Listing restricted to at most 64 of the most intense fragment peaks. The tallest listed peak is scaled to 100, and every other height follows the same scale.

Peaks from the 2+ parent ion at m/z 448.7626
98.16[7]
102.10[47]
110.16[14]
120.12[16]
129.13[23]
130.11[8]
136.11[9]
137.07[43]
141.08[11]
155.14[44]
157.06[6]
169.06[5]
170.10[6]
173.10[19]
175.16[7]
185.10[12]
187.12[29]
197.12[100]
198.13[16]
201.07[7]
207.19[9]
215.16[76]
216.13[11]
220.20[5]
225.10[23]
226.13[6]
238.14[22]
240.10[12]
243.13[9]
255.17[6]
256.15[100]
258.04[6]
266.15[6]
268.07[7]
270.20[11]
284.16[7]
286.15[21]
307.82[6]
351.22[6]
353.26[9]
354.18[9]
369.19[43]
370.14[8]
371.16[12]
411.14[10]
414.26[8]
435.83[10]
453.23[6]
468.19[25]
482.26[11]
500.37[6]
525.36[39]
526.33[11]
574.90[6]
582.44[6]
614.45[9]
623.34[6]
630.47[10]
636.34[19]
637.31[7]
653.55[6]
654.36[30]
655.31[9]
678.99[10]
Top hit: ELEGVITK(+8) (prob. 0.99)
PTMs: a heavy SILAC label on K8
Precursor error: +0.1 ppm
Protein: General vesicular transport factor p115 (USO1, O60763)
Residues: 619-626
Species: Homo sapiens
Measured neutral mass: 895.511 Da
Order not shown by the fragments: E1-L2
Peak identities: 102.10 [a_1] | 137.07 [y_1-H2O] | 155.14 [y_1] | 215.16 [a_2] | 225.10 [b_2-H2O] | 238.14 [y_2-H2O] | 243.13 [b_2] | 256.15 [y_2] | 351.22 [y_3-H2O] | 354.18 [b_3-H2O] | 369.19 [y_3] | 370.14 [y_3 M+1] | 411.14 [b_4-H2O] | 468.19 [y_4] | 525.36 [y_5] | 526.33 [y_5 M+1] | 623.34 [b_6-H2O] | 636.34 [y_6-H2O] | 654.36 [y_6] | 655.31 [y_6 M+1]

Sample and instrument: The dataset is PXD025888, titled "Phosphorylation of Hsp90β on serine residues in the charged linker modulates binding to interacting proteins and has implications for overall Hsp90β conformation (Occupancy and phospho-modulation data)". Organism of origin: Homo sapiens. Measurements were performed with Orbitrap Fusion as the instrument. Fragment masses are of low resolution, good to about 0.5 m/z.